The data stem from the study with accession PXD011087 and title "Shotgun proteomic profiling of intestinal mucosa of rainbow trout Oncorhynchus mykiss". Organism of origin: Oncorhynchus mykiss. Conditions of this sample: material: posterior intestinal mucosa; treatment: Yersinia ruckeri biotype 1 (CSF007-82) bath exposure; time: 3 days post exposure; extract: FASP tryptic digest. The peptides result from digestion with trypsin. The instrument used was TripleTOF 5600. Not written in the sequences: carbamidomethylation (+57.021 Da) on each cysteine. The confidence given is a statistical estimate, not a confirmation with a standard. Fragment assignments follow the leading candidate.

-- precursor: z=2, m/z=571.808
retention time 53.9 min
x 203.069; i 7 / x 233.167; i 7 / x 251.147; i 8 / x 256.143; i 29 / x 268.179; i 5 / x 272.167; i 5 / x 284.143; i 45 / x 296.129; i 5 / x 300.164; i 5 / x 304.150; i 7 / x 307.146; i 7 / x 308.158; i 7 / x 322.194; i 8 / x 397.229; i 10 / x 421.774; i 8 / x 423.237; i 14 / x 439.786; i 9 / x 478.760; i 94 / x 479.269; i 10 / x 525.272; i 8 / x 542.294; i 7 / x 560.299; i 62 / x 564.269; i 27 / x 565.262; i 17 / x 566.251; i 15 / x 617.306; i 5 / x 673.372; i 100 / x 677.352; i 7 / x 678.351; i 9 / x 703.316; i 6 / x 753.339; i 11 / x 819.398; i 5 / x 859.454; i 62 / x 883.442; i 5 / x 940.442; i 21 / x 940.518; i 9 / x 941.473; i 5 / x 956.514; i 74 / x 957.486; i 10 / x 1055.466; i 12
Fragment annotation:
y2 +FR	322.194
y3 +T	423.237
y4 +H	560.299
y5 +I	673.372
y6 +W	859.454
y7 +P	956.514
y7 2+	478.760
y4-H2O	542.294
internal-PW-CO	256.143
internal-PW	284.143
Rank 1: SVPWIHTFR
How sure: confident
Mods: none | Calculated monoisotopic mass: 1141.6033 Da | Bonds covered: 6 of 8 | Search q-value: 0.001 | Organism: Oncorhynchus mykiss | Stretches of unproven order: S1-V2, F8-R9